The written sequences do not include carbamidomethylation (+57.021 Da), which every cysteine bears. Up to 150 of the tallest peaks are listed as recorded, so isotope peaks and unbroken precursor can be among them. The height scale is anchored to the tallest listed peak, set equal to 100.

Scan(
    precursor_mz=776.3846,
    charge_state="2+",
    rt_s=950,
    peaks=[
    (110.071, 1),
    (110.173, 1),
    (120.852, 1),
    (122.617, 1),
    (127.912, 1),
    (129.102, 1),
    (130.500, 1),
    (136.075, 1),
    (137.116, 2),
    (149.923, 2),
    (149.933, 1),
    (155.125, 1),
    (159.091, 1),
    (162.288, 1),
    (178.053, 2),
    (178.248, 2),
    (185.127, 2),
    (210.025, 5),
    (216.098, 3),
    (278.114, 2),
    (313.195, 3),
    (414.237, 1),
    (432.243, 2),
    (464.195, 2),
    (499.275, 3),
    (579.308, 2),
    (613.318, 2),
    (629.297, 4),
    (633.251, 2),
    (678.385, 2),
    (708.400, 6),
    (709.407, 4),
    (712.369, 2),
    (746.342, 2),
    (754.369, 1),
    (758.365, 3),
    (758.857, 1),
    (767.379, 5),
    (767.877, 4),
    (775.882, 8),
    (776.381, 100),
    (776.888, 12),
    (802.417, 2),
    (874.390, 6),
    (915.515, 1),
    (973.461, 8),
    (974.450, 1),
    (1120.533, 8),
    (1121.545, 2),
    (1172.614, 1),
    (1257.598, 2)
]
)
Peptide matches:
* K(+8)GTHFVQLCCQR(+10): 0.99
Precursor error: -1.2 ppm | Backbone bonds with an ion: 7 of 11 | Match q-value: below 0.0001 | Source protein: Methylcrotonoyl-CoA carboxylase beta chain, mitochondrial (MCCC2, Q9HCC0) | Residues: 383-394 | Order not shown by the fragments: K1-T3, C9-Q11
Identified fragments:
| m/z | ion |
|---|---|
| 110.07 | immonium H |
| 185.13 | y1 |
| 414.24 | b4-H2O |
| 432.24 | b4 |
| 579.31 | b5 |
| 629.30 | y9 2+ |
| 633.25 | y4 |
| 678.39 | b6 |
| 746.34 | y5 |
| 767.38 | precursor-H2O 2+ |
| 767.88 | precursor-H2O 2+ isotope |
| 874.39 | y6 |
| 973.46 | y7 |
| 1120.53 | y8 |
| 1121.55 | y8 isotope |
| 1257.60 | y9 |

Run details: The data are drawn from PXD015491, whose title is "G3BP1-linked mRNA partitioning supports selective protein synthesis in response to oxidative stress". Origin (species): Homo sapiens. The study asks how the stress granule nucleator G3BP1 partitions mRNAs and proteins under arsenite-induced oxidative stress in prostate cancer PC-3 cells. For proteomics, APEX proximity labelling compared heavy SILAC cells expressing APEX-G3BP1 with light SILAC cells expressing empty APEX vector, with or without arsenite. Biotinylated proteins were pulled down with streptavidin and the light and heavy samples were mixed per run. Recorded for this sample: strain: PC-3; material: cells; extract: streptavidin pull-down of APEX-biotinylated proteins; silac mix: light empty-vector APEX control and heavy APEX-G3BP1. Proteins were cut into peptides with trypsin. Fragmentation by HCD; spectra measured on Orbitrap Fusion Lumos.